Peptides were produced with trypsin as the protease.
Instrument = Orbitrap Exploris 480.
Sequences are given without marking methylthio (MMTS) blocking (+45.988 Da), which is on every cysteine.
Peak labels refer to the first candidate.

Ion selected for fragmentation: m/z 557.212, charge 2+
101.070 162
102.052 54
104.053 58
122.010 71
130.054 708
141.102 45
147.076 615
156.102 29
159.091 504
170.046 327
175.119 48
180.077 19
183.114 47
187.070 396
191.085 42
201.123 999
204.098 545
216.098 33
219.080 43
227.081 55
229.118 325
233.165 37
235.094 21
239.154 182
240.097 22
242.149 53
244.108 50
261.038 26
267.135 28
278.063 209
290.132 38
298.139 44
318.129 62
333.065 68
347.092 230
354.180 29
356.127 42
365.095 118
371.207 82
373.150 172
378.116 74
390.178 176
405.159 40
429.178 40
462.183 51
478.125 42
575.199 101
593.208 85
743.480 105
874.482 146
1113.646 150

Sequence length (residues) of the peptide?
9 amino acid residues.

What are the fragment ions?
y1+ +Q 147.08, y2+ +G 204.10, y3+ +W 390.18, b2+ +DL 229.12, b3+ +C 378.12, b5+ +QS 593.21, y2-NH3+ 187.07, y3-NH3+ 373.15, b5-H2O+ 575.20, a2+ 201.12, internal SM-CO 191.09, internal QS 216.10, internal SM 219.08, internal WG 244.11, internal CQ 278.06, internal MW-CO 290.13, internal MW 318.13, internal CQS 365.10, internal SMW 405.16, internal SMWG 462.18, imm Q 101.07, imm M 104.05, imm W 159.09

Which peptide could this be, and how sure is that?
DLCQSMWGQ, probability 0.99

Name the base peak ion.
m/z 201.123 is due to a2+, that is, the first 2 residues (DL), charge 1+, minus CO.

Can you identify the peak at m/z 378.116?
For m/z 378.116, the assignment is b3+: the first 3 residues (DLC), charge 1+.

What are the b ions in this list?
b2, b3 and b5.

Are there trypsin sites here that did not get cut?
Missed cleavages: none.